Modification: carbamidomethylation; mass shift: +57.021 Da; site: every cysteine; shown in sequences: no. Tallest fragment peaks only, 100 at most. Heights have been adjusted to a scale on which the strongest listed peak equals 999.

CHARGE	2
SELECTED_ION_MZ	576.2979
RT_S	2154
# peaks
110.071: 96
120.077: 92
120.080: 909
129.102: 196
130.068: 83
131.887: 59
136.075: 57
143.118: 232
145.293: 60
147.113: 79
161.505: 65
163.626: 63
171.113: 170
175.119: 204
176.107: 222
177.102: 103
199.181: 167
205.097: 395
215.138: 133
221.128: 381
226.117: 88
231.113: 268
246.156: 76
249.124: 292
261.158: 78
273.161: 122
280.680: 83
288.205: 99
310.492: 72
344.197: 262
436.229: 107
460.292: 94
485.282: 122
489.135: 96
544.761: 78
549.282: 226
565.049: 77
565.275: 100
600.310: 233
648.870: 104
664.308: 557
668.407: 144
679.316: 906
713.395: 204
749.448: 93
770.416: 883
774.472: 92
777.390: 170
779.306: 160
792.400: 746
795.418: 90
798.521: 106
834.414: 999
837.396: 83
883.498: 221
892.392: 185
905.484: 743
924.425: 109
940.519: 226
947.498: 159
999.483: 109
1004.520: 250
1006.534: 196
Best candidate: FGLGLDNM(+15.99)LR
Estimated probability: 0.99
Mods: oxidation on M8; Chemical formula: C50H82N14O15S; Calculated monoisotopic mass: 1150.5805 Da; Matched intensity: 43%; Organism: Flavobacterium johnsoniae; Order not shown by the fragments: N7-M8
Peak annotations: 834.414 (y7) | 120.080 (imm F) | 770.416 (y7-CH4SO) | 664.308 (y5) | 205.097 (b2) | 1004.520 (y9) | 600.310 (y5-CH4SO) | 549.282 (y4) | 940.519 (y9-CH4SO) | 883.498 (y8-CH4SO) | 175.119 (y1) | 713.395 (y6-CH4SO) | 777.390 (y6) | 947.498 (y8) | 485.282 (y4-CH4SO) | 177.102 (a2) | 288.205 (y2)

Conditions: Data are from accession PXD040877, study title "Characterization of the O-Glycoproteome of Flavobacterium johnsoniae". Organism of origin: Flavobacterium johnsoniae UW101. Conditions of this sample: strain: UW101; extract: SDS-PAGE gel bands, trypsin digest. Digestion: trypsin. Data acquired on Orbitrap Fusion Lumos.